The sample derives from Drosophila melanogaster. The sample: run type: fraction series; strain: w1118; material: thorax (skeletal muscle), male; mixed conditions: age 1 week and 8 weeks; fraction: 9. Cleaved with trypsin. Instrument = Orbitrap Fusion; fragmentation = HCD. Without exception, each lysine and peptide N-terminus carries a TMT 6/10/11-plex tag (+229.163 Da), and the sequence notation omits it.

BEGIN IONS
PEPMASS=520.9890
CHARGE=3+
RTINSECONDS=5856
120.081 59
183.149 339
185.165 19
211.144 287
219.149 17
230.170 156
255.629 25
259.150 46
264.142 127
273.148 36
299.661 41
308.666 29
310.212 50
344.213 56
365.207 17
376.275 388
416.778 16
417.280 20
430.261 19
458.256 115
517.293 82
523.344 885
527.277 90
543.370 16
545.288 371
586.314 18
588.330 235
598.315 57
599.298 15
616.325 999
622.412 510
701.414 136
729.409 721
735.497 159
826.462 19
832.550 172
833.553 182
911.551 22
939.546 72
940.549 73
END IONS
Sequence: NNSALPLVFK
Confidence: confident, 99%
PTMs: only the fixed ones
Elemental formula: C67[13C]8H123N15[15N]2O18
Calculated monoisotopic mass: 1559.9441 Da
Error: +0.7 ppm
Explained intensity: 94%
Cleavages seen: 9 of 9
Residues the ladder does not order: none
Assignments: imm(F) 120.081 | int LP-CO 183.149 | int LP 211.144 | whole tag 230.170 | int PLV 310.212 | b1 344.213 | y1 376.275 | y5(2+) 416.778 | a2 430.261 | b2 458.256 | a3 517.293 | y2 523.344 | b3-H2O 527.277 | b3 545.288 | a4 588.330 | b4-H2O 598.315 | b4-NH3 599.298 | b4 616.325 | y3 622.412 | a5 701.414 | b5 729.409 | y4 735.497 | b6 826.462 | y5 832.550 | y5 isotope 833.553 | a7 911.551 | b7 939.546 | b7 isotope 940.549